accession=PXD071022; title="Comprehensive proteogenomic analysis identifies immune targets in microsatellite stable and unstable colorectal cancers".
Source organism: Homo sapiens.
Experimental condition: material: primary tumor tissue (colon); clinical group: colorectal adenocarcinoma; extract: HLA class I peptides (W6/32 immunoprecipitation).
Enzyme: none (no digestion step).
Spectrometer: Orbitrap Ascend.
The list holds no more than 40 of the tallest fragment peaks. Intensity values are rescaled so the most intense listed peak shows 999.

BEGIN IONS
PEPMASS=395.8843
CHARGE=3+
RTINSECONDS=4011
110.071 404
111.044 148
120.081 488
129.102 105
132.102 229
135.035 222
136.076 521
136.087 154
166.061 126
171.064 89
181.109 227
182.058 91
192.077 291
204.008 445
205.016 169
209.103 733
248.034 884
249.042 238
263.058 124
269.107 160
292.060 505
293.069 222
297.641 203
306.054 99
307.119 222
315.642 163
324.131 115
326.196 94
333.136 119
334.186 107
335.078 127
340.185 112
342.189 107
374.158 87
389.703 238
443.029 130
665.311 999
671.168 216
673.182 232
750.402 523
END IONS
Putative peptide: AHDGQRIYIL, probability 99%
Formula: C53H84N16O15
Share of listed intensity explained: 34%
Precursor neutral mass: 1184.631 Da
Order not shown by the fragments: A1-H2, G4-R6, Y8-I9
What each peak is:
- imm. H, 110.071
- y1, 132.102
- imm. Y, 136.076
- a2, 181.109
- b2, 209.103
- b3, 324.131
- internal GQR, 342.189
- b7 2+, 389.703
- b6, 665.311